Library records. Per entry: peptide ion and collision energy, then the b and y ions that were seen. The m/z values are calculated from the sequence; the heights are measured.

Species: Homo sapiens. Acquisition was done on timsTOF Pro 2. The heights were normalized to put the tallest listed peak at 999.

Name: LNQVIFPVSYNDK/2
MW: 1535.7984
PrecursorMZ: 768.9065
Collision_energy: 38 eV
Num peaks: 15
228.134 477 b2
356.193 970 b3
376.183 271 y3
455.261 578 b4
539.246 323 y4
568.345 405 b5
626.278 392 y5
715.414 33 b6
725.346 157 y6
812.466 150 b7
822.399 999 y7
969.468 369 y8
1082.552 323 y9
1181.620 467 y10
1309.679 108 y11

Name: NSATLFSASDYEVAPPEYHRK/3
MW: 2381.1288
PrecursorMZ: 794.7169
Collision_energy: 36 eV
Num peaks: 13
374.167 220 b4
487.251 276 b5
694.852 652 y11++
829.432 361 y6
831.400 369 y14++
874.916 496 y15++
926.484 545 y7
948.450 390 y16++
997.521 71 y8
1004.992 999 y17++
1055.516 779 y18++
1091.034 503 y19++
1225.632 78 y10

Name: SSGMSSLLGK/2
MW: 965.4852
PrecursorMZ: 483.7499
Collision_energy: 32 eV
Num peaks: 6
317.218 999 y3
517.334 703 y5
604.366 577 y6
735.407 197 y7
792.428 577 y8
879.460 830 y9

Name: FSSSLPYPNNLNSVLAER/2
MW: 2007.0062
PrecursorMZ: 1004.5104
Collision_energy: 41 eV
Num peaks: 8
304.162 562 y2
375.199 747 y3
488.283 999 y4
522.256 912 b5
788.426 330 y7
1226.649 611 y11
1421.670 223 b13
1486.765 97 y13

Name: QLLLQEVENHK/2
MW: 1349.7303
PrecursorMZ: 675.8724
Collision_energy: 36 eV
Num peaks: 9
355.234 849 b3
398.215 999 y3
527.257 504 y4
626.326 186 y5
755.368 398 y6
883.427 195 y7
996.511 451 y8
1109.595 345 y9
1204.632 221 b10

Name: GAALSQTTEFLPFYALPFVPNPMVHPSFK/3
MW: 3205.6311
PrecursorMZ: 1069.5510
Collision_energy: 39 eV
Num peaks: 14
400.219 793 b5
478.266 793 y4
629.325 766 b7
730.373 698 b8
748.890 862 y13++
859.416 834 b9
1006.484 780 b10
1044.542 684 y18++
1119.568 602 b11
1153.582 849 y10
1174.619 999 y20++
1239.140 807 y21++
1340.188 438 y23++
1496.772 178 y13

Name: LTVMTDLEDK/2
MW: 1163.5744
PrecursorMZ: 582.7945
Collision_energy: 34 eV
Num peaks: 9
215.139 999 b2
262.140 519 y2
391.182 323 y3
504.266 681 y4
619.293 589 y5
720.341 797 y6
851.382 808 y7
950.450 450 y8
1051.498 416 y9

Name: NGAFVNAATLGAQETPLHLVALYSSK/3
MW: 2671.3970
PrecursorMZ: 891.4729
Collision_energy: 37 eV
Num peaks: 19
243.109 686 b3
390.177 728 b4
484.240 432 y4
489.246 703 b5
603.289 838 b6
614.358 517 y11++
668.361 398 y6
674.326 491 b7
745.363 313 b8
846.410 372 b9
857.462 999 y16++
964.528 635 y18++
1000.047 610 y19++
1035.565 677 y20++
1092.587 618 y21++
1142.121 372 y22++
1215.655 525 y23++
1227.710 305 y11
1251.174 677 y24++

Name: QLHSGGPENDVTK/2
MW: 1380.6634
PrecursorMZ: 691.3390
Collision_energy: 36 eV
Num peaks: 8
379.209 999 b3
462.256 948 y4
859.416 354 y8
916.437 329 y9
1003.469 519 y10
1035.449 645 b10
1140.528 354 y11
1235.565 114 b12

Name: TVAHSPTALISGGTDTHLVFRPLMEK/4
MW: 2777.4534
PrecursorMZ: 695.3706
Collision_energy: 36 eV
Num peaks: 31
276.155 597 y2
387.221 403 y6++
409.219 537 b4
439.740 626 b9++
496.251 373 b5
496.282 492 b10++
510.289 82 y8++
520.280 619 y4
566.831 515 y9++
568.309 723 b12++
593.304 313 b6
617.333 425 y5
635.360 842 y10++
647.344 395 b14++
685.884 432 y11++
694.352 388 b7
765.389 649 b8
773.434 388 y6
793.922 500 y13++
822.432 432 y14++
850.943 589 y15++
878.473 604 b9
880.452 75 b18++
894.459 999 y16++
920.502 373 y7
951.001 440 y17++
991.557 149 b10
1019.571 283 y8
1093.586 231 y20++
1132.655 447 y9
1269.714 67 y10